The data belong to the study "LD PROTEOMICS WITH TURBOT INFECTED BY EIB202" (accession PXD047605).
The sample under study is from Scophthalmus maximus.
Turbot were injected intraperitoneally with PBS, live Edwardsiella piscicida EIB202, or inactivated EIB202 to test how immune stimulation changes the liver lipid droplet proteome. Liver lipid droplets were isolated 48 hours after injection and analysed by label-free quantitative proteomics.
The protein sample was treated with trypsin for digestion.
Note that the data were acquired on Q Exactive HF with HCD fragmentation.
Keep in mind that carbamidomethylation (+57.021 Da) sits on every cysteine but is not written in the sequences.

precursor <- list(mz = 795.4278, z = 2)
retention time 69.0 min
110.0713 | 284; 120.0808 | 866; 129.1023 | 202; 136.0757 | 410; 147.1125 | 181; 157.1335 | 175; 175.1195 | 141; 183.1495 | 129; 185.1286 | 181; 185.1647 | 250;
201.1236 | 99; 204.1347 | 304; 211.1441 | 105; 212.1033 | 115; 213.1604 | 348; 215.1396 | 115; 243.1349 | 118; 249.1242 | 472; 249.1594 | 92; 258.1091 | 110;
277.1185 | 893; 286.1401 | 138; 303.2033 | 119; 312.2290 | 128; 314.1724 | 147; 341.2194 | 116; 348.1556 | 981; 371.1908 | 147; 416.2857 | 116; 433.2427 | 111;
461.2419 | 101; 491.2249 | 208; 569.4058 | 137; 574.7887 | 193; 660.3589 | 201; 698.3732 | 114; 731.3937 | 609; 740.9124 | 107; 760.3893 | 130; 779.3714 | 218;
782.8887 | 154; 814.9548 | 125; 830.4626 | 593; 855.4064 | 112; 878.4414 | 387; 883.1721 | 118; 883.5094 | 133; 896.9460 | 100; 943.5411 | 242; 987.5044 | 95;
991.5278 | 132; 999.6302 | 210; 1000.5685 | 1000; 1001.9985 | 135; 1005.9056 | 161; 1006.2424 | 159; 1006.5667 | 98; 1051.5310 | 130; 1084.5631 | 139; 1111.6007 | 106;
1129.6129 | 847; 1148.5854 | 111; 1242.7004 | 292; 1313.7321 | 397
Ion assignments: 1000.5685 (y10), 348.1556 (b3), 277.1185 (b2), 120.0808 (imm F), 1129.6129 (y11), 731.3937 (y7), 830.4626 (y8), 249.1242 (a2), 1313.7321 (y13), 213.1604 (int. LV), 204.1347 (y2), 1242.7004 (y12), 185.1647 (int. LV-CO), 943.5411 (y9), 129.1023 (y1-H2O), 660.3589 (y6), 147.1125 (y1), 185.1286 (int. AL), 157.1335 (int. AL-CO), 314.1724 (int. EAL), 371.1908 (int. ALEG), 760.3893 (b7), 303.2033 (y3), 243.1349 (int. LE), 416.2857 (y4), 341.2194 (int. GLVA), 215.1396 (int. LE-CO), 433.2427 (a4), 1111.6007 (y11-H2O), 461.2419 (b4)
Possible sequences:
1. FEALEGLVAEDLVGK - 0.99
Molecular formula: C72H116N16O24
Cleavages seen: 12 of 14